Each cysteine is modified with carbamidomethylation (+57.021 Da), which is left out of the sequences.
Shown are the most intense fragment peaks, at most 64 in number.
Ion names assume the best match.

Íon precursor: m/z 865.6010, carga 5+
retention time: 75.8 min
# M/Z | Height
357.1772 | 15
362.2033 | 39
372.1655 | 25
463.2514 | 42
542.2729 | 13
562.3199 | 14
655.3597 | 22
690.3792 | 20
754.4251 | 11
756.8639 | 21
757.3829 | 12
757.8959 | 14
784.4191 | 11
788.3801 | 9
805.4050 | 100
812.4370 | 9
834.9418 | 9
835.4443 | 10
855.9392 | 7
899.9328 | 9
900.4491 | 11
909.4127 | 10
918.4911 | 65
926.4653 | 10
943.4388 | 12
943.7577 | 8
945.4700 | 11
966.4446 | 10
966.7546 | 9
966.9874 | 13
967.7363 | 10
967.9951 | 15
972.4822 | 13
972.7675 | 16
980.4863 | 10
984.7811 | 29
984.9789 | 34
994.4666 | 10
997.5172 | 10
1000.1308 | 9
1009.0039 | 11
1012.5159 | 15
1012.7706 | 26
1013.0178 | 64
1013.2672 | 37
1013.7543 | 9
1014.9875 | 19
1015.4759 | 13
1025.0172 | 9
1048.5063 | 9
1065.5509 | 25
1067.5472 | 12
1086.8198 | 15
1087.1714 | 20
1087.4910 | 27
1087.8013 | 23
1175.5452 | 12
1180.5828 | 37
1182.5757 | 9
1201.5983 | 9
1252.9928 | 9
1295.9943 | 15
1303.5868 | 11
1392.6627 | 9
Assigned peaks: 362.2033 = y3; 463.2514 = y4; 562.3199 = y5; 690.3792 = y6; 805.4050 = y7; 918.4911 = y8; 1065.5509 = y9; 1180.5828 = y10; 372.1655 = b3; 542.2729 = b5; 655.3597 = b6; 754.4251 = b7; 926.4653 = b9; 756.8639 = b14++; 788.3801 = y7-NH3; 1392.6627 = y12-NH3; 357.1772 = LDQ internal
Sequences that fit:
- SHFGLIVGDSQHSFPFSGDETN[Deamidated]HASATSTQDFLDQVTSQK - 0.55
- SHFGLIVGDSQHSFPFSGDETNHASATSTQ[Deamidated]DFLDQVTSQK - 0.20
- SHFGLIVGDSQHSFPFSGDETNHASATSTQDFLDQVTSQK as its M+1 isotope - 0.15
Source protein: Zinc finger protein 148 (ZNF148, Q9UQR1)
Measured neutral mass: 4322.969 Da

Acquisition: Sample from Homo sapiens. Conditions of this sample: strain: U2OS; treatment: untreated; time: 0 h; extract: His10-SUMO-2 conjugate purification (denaturing). The enzyme used for digestion was trypsin. The peptide ions were fragmented by HCD.